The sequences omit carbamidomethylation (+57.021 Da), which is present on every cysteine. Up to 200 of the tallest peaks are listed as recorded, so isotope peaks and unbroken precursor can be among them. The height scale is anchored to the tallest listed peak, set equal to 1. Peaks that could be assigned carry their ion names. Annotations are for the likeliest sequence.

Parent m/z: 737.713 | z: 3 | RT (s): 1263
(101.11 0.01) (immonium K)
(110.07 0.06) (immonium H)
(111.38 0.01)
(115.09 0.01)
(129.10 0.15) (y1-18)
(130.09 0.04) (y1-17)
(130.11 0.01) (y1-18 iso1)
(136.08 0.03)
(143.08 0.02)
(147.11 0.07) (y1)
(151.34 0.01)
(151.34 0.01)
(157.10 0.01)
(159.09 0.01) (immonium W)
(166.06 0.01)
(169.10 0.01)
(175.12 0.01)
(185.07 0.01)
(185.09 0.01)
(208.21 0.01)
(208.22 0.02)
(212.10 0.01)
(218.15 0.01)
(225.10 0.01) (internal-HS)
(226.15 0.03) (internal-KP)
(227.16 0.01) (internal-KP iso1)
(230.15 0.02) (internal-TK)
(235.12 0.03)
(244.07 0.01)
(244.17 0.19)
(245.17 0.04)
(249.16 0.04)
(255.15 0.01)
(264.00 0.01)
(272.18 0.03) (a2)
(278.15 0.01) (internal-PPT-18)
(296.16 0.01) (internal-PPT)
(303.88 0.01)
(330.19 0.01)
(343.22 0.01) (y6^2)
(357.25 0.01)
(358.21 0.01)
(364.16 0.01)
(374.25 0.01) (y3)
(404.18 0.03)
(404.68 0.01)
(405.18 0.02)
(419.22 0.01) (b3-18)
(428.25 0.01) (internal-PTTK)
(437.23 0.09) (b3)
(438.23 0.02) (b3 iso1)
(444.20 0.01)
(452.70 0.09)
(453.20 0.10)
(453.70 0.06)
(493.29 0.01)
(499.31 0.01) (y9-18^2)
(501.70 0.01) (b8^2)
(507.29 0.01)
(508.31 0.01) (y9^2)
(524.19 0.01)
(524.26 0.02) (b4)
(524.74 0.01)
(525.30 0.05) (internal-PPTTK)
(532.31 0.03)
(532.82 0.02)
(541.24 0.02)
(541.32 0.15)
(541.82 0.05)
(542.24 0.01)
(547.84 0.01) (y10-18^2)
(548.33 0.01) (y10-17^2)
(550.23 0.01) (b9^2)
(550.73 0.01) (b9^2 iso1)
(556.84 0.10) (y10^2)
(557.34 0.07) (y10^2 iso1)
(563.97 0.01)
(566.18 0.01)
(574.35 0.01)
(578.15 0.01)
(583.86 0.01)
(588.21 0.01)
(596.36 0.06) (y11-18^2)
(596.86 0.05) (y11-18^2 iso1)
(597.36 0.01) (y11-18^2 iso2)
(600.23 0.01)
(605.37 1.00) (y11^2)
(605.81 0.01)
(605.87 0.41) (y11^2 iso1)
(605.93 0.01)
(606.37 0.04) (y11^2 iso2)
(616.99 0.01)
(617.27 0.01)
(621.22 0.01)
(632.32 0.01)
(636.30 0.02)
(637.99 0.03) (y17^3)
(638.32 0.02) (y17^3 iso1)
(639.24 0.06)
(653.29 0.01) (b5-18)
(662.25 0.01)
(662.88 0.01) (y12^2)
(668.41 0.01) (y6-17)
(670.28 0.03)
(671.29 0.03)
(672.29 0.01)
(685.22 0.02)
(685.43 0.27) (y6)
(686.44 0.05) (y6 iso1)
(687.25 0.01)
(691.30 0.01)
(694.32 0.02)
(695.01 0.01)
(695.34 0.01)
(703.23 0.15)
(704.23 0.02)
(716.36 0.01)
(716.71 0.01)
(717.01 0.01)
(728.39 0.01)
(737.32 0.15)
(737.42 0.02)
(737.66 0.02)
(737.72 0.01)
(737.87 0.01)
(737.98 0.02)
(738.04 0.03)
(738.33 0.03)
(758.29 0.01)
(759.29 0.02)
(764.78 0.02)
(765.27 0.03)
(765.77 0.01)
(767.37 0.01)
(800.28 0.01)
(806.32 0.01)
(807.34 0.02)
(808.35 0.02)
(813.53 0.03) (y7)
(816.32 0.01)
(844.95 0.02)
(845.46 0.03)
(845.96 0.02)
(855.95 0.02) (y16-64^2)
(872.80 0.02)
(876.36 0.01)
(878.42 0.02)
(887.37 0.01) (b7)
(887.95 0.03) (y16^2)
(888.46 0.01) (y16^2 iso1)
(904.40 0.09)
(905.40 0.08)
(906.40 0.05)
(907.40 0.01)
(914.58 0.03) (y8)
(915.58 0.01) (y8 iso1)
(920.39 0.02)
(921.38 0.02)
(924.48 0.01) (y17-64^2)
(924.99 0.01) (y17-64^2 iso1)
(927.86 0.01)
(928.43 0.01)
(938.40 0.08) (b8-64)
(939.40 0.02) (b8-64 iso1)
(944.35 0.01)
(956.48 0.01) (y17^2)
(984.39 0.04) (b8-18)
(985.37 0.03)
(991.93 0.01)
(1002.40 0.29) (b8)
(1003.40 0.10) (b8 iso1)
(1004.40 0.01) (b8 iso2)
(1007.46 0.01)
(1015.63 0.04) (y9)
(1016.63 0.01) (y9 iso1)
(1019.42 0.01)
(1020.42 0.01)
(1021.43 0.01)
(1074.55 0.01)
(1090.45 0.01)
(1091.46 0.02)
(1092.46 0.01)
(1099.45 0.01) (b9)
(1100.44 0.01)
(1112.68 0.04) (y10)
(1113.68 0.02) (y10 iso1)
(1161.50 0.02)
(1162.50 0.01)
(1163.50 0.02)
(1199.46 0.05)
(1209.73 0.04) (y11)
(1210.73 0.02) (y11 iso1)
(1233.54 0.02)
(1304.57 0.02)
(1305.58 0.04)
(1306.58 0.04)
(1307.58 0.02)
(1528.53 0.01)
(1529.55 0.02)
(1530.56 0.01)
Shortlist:
1. WLHSM[Oxidation]TDDPPTTKPLTARK (99%)
Molecular formula: C97H155N27O30S; Theoretical neutral mass: 2210.1154 Da; Bond coverage: 12 of 18; Measured neutral mass: 2210.117 Da

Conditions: The sample was prepared from Homo sapiens. Conditions of this sample: material: right atrium biopsy; clinical group: mitral valve regurgitation; fraction: 5. The digesting enzyme was trypsin. Note that the data were acquired on Q Exactive with HCD fragmentation.